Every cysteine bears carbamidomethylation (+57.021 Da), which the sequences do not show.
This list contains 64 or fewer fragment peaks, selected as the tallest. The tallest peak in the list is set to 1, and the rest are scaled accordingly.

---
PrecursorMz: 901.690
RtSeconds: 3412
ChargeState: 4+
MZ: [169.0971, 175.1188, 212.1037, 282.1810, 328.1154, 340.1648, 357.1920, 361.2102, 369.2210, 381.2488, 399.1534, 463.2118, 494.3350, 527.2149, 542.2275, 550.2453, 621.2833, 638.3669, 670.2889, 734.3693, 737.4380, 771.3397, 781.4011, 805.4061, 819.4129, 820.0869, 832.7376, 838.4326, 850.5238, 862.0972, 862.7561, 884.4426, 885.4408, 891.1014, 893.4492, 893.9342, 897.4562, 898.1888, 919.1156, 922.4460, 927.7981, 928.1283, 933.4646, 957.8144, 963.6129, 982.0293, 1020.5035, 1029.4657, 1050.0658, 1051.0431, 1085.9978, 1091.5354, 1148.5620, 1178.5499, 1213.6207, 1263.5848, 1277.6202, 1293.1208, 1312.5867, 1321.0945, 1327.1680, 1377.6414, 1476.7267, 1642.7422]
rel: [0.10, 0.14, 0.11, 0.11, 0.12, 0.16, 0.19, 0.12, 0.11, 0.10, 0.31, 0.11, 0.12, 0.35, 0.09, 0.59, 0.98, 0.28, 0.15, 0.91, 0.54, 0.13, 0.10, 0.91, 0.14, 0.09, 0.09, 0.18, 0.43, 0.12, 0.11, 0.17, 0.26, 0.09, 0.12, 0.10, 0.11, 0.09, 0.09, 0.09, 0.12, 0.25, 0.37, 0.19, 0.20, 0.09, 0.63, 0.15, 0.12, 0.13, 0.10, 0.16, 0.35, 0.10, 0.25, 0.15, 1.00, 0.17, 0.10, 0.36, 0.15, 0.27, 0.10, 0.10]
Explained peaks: 175.1188 (y1 +R), 463.2118 (y3 +CQ), 550.2453 (y4 +S), 621.2833 (y5 +A), 734.3693 (y6 +L), 805.4061 (y7 +A), 933.4646 (y8 +Q), 1020.5035 (y9 +S), 1091.5354 (y10 +A), 1148.5620 (y11 +G), 1263.5848 (y12 +D), 1377.6414 (y13 +N), 1642.7422 (y15 +HQ), 1029.4657 (y18^2 +HYD), 1085.9978 (y19^2 +I), 1178.5499 (y21^2 +GQ), 1321.0945 (y24^2 +GNN), 357.1920 (b3 +KNN), 638.3669 (b6 +PAI), 737.4380 (b7 +V), 369.2210 (b7^2), 850.5238 (b8 +I), 963.6129 (b9 +I), 819.4129 (b22^3), 862.0972 (b24^3 +GA), 1312.5867 (y24-NH3^2), 340.1648 (b3-NH3), 1327.1680 (b25-H2O^2), 169.0971 (int(PA)), 212.1037 (int(NP)), 494.3350 (int(PAIVI))
First choice: KNNPAIVIIGNNGQIHYDHQNDGASQALASCQR, probability 99%
Molecular formula: C150H239N51O51S
Intensity explained: 62%
Bonds covered: 21 of 32
Protein: Protein ERGIC-53 (LMAN1, P49257)
Location: 160-192
Protein's organism: Homo sapiens

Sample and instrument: The biological material was derived from Homo sapiens. Label-free quantitative proteomics of organelle (mitochondria)-enriched fractions of retinal pigment epithelium from human donor eyes, comparing donors without AMD (Minnesota Grading System stage 1) with donors with early AMD (stage 2). The aim is to find dysregulation of the RPE mitochondrial proteome during the transition from healthy aging to early AMD. Sample conditions: material: retinal pigment epithelium, organelle-enriched fraction; clinical group: early AMD (Minnesota Grading System stage 2). The protease used was trypsin. The spectra were recorded on Orbitrap Fusion Lumos.